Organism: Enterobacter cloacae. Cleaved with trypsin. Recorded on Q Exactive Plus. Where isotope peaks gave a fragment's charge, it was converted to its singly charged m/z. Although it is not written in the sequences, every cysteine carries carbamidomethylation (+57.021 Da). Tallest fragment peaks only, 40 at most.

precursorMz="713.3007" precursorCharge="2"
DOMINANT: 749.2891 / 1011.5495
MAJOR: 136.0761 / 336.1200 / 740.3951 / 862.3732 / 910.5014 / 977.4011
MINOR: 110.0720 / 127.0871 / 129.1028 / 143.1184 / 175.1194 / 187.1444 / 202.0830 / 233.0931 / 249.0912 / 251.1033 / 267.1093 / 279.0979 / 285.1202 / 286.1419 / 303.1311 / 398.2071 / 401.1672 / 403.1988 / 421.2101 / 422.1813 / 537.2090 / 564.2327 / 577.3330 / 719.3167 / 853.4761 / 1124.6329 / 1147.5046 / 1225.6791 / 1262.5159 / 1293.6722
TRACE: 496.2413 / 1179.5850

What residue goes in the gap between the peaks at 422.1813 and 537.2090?
The separation is 115.0277, consistent with aspartate (D) at residue mass 115.0269.

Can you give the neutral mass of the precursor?
It is 1424.587 Da, since (m/z − 1.00728) × 2 gives that value.

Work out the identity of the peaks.
ion	m/z
y1 +R	175.1194
y3 +SC	422.1813
y4 +D	537.2090
y6 +PD	749.2891
y7 +L	862.3732
y8 +D	977.4011
y10 +GI	1147.5046
b2 +YD	279.0979
b3 +G	336.1200
b5 +ID	564.2327
a2	251.1033
DGI internal	286.1419
DGID internal	401.1672
Y immonium	136.0761

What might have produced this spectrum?
YDGIDLPDDSCR
Certainty: confident, 99%

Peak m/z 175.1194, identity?
Peak at m/z 175.1194, assigned y1: the last residue (R), charge 1+.